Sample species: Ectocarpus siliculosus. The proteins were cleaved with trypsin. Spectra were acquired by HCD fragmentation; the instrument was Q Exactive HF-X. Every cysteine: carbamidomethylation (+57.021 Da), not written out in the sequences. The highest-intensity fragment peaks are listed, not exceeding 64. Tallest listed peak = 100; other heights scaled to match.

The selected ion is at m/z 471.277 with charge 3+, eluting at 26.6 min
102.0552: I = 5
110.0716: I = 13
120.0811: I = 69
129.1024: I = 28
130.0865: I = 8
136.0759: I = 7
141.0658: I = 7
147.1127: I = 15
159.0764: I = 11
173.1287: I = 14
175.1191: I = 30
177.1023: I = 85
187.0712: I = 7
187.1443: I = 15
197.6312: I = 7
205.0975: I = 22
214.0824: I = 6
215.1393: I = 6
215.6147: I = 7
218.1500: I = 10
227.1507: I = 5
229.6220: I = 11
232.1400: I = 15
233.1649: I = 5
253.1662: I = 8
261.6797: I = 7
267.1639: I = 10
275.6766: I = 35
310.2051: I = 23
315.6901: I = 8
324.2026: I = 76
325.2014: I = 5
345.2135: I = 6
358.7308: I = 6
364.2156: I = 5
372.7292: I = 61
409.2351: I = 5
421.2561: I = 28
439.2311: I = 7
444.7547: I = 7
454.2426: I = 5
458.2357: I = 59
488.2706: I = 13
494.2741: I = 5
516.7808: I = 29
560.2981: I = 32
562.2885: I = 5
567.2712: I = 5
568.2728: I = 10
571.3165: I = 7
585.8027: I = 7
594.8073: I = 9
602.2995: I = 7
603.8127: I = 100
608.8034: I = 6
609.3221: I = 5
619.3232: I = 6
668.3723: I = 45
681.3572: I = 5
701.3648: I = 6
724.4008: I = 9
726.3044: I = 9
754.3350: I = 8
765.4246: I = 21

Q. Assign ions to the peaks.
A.
175.1191 y1 +R
232.1400 y2 +G
458.2357 y4 +PE
229.6220 y4²⁺
571.3165 y5 +I
668.3723 y6 +P
765.4246 y7 +P
227.1507 b4²⁺
275.6766 b5²⁺ +P
324.2026 b6²⁺ +P
372.7292 b7²⁺ +P
421.2561 b8²⁺ +P
267.1639 b5-NH3²⁺
315.6901 b6-NH3²⁺
364.2156 b7-NH3²⁺
102.0552 imm(E)

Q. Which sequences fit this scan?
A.
- KARPPPPPIPEGR (99%)

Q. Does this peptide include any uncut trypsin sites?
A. 1, located after K1.